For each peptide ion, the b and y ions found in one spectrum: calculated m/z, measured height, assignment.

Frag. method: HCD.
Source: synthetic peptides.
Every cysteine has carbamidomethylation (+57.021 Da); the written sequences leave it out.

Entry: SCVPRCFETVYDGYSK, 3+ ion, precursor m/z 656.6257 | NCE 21
mz 234.145 intens 20 y2
mz 248.070 intens 280 b2
mz 347.138 intens 160 b3
mz 366.664 intens 20 y6^2+
mz 416.198 intens 40 y7^2+
mz 454.230 intens 40 y4
mz 466.722 intens 40 y8^2+
mz 518.721 intens 150 b8^2+
mz 569.257 intens 220 y5
mz 604.777 intens 50 y10^2+
mz 618.779 intens 100 b10^2+
mz 700.310 intens 20 b11^2+
mz 732.320 intens 350 y6
mz 757.824 intens 10 b12^2+
mz 762.843 intens 20 y12^2+
mz 811.369 intens 1000 y13^2+
mz 831.388 intens 110 y7
mz 860.904 intens 490 y14^2+
mz 907.391 intens 20 b7
mz 932.436 intens 170 y8
mz 1036.434 intens 60 b8
mz 1061.479 intens 20 y9
mz 1137.482 intens 40 b9
mz 1236.550 intens 20 b10

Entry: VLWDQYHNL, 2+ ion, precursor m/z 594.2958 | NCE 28
mz 213.160 intens 310 b2
mz 246.145 intens 30 y2
mz 383.204 intens 170 y3
mz 399.239 intens 20 b3
mz 488.220 intens 170 y7^2+
mz 514.266 intens 20 b4
mz 544.762 intens 60 y8^2+
mz 546.267 intens 100 y4
mz 674.326 intens 120 y5
mz 789.353 intens 410 y6
mz 942.447 intens 10 b7
mz 975.432 intens 1000 y7
mz 1088.516 intens 120 y8

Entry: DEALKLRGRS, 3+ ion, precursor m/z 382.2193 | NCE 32
mz 245.077 intens 150 b2
mz 294.682 intens 90 y5^2+
mz 316.114 intens 20 b3
mz 319.172 intens 30 y3
mz 358.730 intens 210 y6^2+
mz 415.272 intens 320 y7^2+
mz 450.791 intens 1000 y8^2+
mz 515.312 intens 130 y9^2+
mz 520.304 intens 100 b9^2+

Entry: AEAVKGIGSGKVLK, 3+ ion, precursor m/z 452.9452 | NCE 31
mz 147.113 intens 300 y1
mz 201.087 intens 820 b2
mz 260.197 intens 130 y2
mz 272.124 intens 170 b3
mz 272.694 intens 20 y5^2+
mz 316.211 intens 70 y6^2+
mz 344.721 intens 130 y7^2+
mz 359.265 intens 70 y3
mz 371.193 intens 40 b4
mz 401.263 intens 10 y8^2+
mz 429.774 intens 70 y9^2+
mz 487.360 intens 20 y4
mz 493.821 intens 760 y10^2+
mz 543.356 intens 250 y11^2+
mz 544.382 intens 110 y5
mz 549.319 intens 50 b12^2+
mz 556.309 intens 70 b6
mz 578.874 intens 1000 y12^2+
mz 605.861 intens 20 b13^2+
mz 631.414 intens 90 y6
mz 643.396 intens 370 y13^2+
mz 669.393 intens 30 b7
mz 688.435 intens 370 y7
mz 726.414 intens 20 b8
mz 801.519 intens 60 y8
mz 858.541 intens 400 y9
mz 986.636 intens 80 y10

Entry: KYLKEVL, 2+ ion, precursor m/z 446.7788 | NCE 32
mz 132.102 intens 1000 y1
mz 231.170 intens 367 y2
mz 292.166 intens 167 b2
mz 331.697 intens 200 b5^2+
mz 360.213 intens 67 y3
mz 381.231 intens 400 b6^2+
mz 405.250 intens 666 b3
mz 488.308 intens 666 y4
mz 533.345 intens 233 b4
mz 601.392 intens 567 y5
mz 662.387 intens 367 b5
mz 761.456 intens 267 b6
mz 764.455 intens 433 y6

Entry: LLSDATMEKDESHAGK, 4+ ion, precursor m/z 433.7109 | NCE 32
mz 147.113 intens 420 y1
mz 204.134 intens 510 y2
mz 206.619 intens 80 y4^2+
mz 227.175 intens 330 b2
mz 250.135 intens 80 y5^2+
mz 275.171 intens 720 y3
mz 372.170 intens 50 y7^2+
mz 411.524 intens 80 y11^3+
mz 412.230 intens 160 y4
mz 435.203 intens 60 y12^3+
mz 436.217 intens 360 y8^2+
mz 473.545 intens 50 y13^3+
mz 499.262 intens 290 y5
mz 500.271 intens 80 b5
mz 500.738 intens 230 y9^2+
mz 502.556 intens 60 y14^3+
mz 566.259 intens 720 y10^2+
mz 616.782 intens 1000 y11^2+
mz 617.287 intens 430 b11^2+
mz 628.305 intens 300 y6
mz 652.301 intens 970 y12^2+
mz 709.814 intens 590 y13^2+
mz 743.332 intens 830 y7
mz 753.330 intens 610 y14^2+
mz 871.427 intens 640 y8
mz 1000.469 intens 450 y9
mz 1131.510 intens 240 y10
mz 1232.558 intens 70 y11
mz 1233.567 intens 50 b11

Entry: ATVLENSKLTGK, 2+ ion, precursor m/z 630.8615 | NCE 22
mz 147.113 intens 57 y1
mz 173.092 intens 171 b2
mz 204.134 intens 257 y2
mz 272.160 intens 257 b3
mz 305.182 intens 257 y3
mz 385.245 intens 286 b4
mz 418.266 intens 86 y4
mz 495.285 intens 686 y9^2+
mz 514.287 intens 86 b5
mz 544.819 intens 1000 y10^2+
mz 595.343 intens 200 y11^2+
mz 633.393 intens 171 y6
mz 747.436 intens 628 y7
mz 876.479 intens 800 y8
mz 956.541 intens 171 b9
mz 989.563 intens 771 y9
mz 1057.589 intens 229 b10
mz 1088.631 intens 171 y10

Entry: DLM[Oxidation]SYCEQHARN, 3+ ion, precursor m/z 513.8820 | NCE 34
mz 133.061 intens 180 y1
mz 229.118 intens 700 b2
mz 249.133 intens 110 y4^2+
mz 289.162 intens 410 y2
mz 313.162 intens 70 y5^2+
mz 360.199 intens 770 y3
mz 376.154 intens 250 b3
mz 377.683 intens 80 y6^2+
mz 457.698 intens 900 y7^2+
mz 463.186 intens 20 b4
mz 497.258 intens 720 y4
mz 539.230 intens 570 y8^2+
mz 582.746 intens 1000 y9^2+
mz 625.316 intens 290 y5
mz 656.264 intens 470 y10^2+
mz 754.359 intens 300 y6
mz 914.390 intens 390 y7
mz 1077.453 intens 70 y8

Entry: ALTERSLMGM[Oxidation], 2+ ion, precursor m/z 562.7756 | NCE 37
mz 166.053 intens 1000 y1
mz 185.128 intens 263 b2
mz 223.075 intens 980 y2
mz 286.176 intens 40 b3
mz 354.115 intens 162 y3
mz 571.320 intens 151 b5
mz 658.352 intens 222 b6
mz 710.332 intens 91 y6
mz 771.436 intens 323 b7
mz 839.375 intens 121 y7
mz 902.476 intens 374 b8
mz 940.423 intens 586 y8
mz 959.498 intens 212 b9
mz 1053.507 intens 20 y9

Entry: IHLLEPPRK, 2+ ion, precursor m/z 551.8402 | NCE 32
mz 147.113 intens 120 y1
mz 251.150 intens 1000 b2
mz 364.234 intens 430 b3
mz 400.267 intens 10 y3
mz 426.769 intens 10 y7^2+
mz 477.318 intens 50 b4
mz 478.787 intens 10 b8^2+
mz 495.298 intens 470 y8^2+
mz 497.319 intens 540 y4
mz 626.362 intens 150 y5
mz 739.446 intens 420 y6
mz 852.530 intens 670 y7

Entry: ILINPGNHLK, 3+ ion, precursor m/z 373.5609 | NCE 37
mz 147.113 intens 250 y1
mz 227.175 intens 590 b2
mz 260.197 intens 180 y2
mz 284.664 intens 20 y5^2+
mz 333.190 intens 520 y6^2+
mz 340.259 intens 20 b3
mz 397.256 intens 340 y3
mz 454.302 intens 20 b4
mz 511.299 intens 170 y4
mz 568.320 intens 420 y5
mz 665.373 intens 1000 y6
mz 779.416 intens 130 y7

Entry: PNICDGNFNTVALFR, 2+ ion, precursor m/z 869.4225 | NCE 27
mz 175.119 intens 125 y1
mz 212.103 intens 1000 b2
mz 322.187 intens 250 y2
mz 325.187 intens 458 b3
mz 435.271 intens 208 y3
mz 485.218 intens 167 b4
mz 506.309 intens 417 y4
mz 600.245 intens 292 b5
mz 605.377 intens 125 y5
mz 706.425 intens 167 y6
mz 707.333 intens 83 y12^2+
mz 763.875 intens 125 y13^2+
mz 771.309 intens 83 b7
mz 820.468 intens 333 y7
mz 918.377 intens 42 b8
mz 967.536 intens 333 y8
mz 1081.579 intens 125 y9
mz 1138.600 intens 583 y10
mz 1232.536 intens 42 b11
mz 1253.627 intens 583 y11
mz 1413.658 intens 833 y12
mz 1526.742 intens 292 y13
mz 1640.785 intens 42 y14

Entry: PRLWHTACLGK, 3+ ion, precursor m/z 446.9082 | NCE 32
mz 147.113 intens 610 y1
mz 159.113 intens 20 y3^2+
mz 204.134 intens 770 y2
mz 254.161 intens 540 b2
mz 277.166 intens 50 b4^2+
mz 317.218 intens 400 y3
mz 325.171 intens 30 y6^2+
mz 345.695 intens 770 b5^2+
mz 367.245 intens 200 b3
mz 393.700 intens 150 y7^2+
mz 396.219 intens 690 b6^2+
mz 431.738 intens 550 b7^2+
mz 477.249 intens 500 y4
mz 511.753 intens 810 b8^2+
mz 548.286 intens 710 y5
mz 553.325 intens 720 b4
mz 568.295 intens 70 b9^2+
mz 596.806 intens 320 b10^2+
mz 621.332 intens 30 y10^2+
mz 649.334 intens 1000 y6
mz 690.383 intens 420 b5
mz 786.393 intens 60 y7
mz 791.431 intens 60 b6
mz 862.468 intens 150 b7
mz 1022.499 intens 30 b8